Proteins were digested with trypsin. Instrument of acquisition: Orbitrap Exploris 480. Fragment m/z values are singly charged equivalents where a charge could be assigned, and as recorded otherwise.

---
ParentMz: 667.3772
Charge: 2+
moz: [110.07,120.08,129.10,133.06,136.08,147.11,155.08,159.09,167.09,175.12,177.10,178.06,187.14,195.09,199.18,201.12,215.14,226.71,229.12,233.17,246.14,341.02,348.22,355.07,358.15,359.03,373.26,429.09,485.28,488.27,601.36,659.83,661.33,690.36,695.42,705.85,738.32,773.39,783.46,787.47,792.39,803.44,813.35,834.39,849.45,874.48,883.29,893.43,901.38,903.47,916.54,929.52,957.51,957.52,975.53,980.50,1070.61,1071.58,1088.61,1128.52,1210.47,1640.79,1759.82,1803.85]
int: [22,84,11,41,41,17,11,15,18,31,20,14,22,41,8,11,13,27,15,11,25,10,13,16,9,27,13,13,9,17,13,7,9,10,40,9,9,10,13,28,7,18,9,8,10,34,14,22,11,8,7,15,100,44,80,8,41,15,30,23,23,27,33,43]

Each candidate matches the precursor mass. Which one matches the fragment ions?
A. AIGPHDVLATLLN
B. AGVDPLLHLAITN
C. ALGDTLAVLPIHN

A.

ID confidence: very strong, 99%
Peak annotations: 110.07 -> imm(H), 133.06 -> y1, 229.12 -> y2-NH3, 246.14 -> y2, 690.36 -> b7, 803.44 -> b8, 874.48 -> b9, 957.51 -> b10-H2O, 975.53 -> b10, 1070.61 -> b11-H2O, 1088.61 -> b11